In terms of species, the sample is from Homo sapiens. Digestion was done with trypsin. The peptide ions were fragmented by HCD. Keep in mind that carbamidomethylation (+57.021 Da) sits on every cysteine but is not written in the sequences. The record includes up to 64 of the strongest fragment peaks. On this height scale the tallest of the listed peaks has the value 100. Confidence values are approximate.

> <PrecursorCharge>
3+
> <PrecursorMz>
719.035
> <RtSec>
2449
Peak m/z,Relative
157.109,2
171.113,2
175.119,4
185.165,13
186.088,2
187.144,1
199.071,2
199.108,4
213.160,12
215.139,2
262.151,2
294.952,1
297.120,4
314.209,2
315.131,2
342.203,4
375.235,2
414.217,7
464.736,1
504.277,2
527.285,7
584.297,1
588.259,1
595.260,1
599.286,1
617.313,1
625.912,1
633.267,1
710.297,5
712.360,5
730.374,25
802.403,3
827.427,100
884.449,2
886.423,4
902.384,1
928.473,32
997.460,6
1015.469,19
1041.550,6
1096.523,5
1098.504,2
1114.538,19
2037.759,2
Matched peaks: y1 (175.119), y2 (262.151), y3 (375.235), y4 (504.277), y6 (730.374), y7 (827.427), y7^2 (414.217), y8 (928.473), y8^2 (464.736), y9 (1041.550), b2 (213.160), b3 (342.203), b5 (527.285), b7 (712.360), b9 (886.423), b10 (1015.469), b11 (1114.538), y1-18 (157.109), b10-18 (997.460), b11-18 (1096.523), a2 (185.165), a3 (314.209), TP-28 internal (171.113), GQ internal (186.088), IT-28 internal (187.144), TP internal (199.108), IT internal (215.139), EGQ-18 internal (297.120), EGQ internal (315.131)
Best hit: IVEGQGQSSEVITPPEEISR [confident, 99%]
Share of listed intensity explained: 92%
Cleavages seen: 14 of 19
Source protein: Kinesin-like protein KIF1B (KIF1B, O60333)
Species: Homo sapiens